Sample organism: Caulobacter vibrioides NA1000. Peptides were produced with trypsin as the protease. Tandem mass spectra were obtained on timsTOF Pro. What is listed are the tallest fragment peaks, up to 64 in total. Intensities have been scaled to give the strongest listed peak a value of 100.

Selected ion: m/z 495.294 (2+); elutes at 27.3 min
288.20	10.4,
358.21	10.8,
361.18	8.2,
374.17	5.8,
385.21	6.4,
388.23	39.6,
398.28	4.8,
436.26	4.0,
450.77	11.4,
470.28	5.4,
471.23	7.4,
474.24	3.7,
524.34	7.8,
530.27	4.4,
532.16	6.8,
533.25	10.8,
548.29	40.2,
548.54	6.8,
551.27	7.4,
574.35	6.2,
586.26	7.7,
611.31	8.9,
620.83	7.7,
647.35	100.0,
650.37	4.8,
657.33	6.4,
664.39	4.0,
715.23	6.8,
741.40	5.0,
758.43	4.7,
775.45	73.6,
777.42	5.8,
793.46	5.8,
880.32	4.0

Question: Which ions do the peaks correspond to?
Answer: 288.20: y2 | 548.29: y4 | 647.35: y5 | 775.45: y6 | 388.23: y6++ | 530.27: y4-H2O | 758.43: y6-NH3 | 436.26: y7-NH3++

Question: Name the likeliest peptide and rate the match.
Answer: TLKVEMIR 99%

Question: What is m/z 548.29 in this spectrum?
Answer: m/z 548.29 is y4: the last 4 residues (EMIR), charge 1+.

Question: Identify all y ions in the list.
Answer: y2, y4, y5 and y6.